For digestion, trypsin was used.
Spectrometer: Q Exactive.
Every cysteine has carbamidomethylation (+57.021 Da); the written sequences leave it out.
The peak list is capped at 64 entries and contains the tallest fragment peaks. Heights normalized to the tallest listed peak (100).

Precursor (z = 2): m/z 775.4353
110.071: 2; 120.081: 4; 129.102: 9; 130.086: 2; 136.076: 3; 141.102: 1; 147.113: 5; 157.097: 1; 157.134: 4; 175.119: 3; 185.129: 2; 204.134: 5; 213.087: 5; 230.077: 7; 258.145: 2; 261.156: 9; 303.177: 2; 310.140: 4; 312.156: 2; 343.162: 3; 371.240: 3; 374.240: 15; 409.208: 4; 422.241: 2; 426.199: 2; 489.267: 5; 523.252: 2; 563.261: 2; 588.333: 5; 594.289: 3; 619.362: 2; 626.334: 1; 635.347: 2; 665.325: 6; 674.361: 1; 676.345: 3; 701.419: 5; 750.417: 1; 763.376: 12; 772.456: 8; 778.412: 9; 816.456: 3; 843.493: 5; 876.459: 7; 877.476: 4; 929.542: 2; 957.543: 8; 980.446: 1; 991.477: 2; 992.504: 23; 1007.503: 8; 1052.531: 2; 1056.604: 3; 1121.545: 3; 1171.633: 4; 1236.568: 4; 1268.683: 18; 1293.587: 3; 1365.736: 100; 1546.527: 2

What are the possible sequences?
AIPPDVNAAIVDLGGK
Posterior probability: 99%

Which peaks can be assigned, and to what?
y1 147.113 | y2 204.134 | y3 261.156 | y4 374.240 | y5 489.267 | y6 588.333 | y7 701.419 | y8 772.456 | y9 843.493 | y10 957.543 | y11 1056.604 | y12 1171.633 | y13 1268.683 | y14 1365.736 | b2 185.129 | b8 778.412 | y1-H2O 129.102 | y1-NH3 130.086 | y13-NH3++ 626.334 | y14-H2O++ 674.361 | a2 157.134 | a8 750.417 | internal PD 213.087 | internal PPD 310.140 | internal PDV 312.156 | internal DLGG 343.162 | internal PPDV 409.208 | internal PDVN 426.199 | internal PPDVN 523.252 | internal PPDVNA 594.289

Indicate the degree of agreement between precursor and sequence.
Calc. m/z 775.4329, error +3.2 ppm.

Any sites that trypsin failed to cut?
No missed cleavages.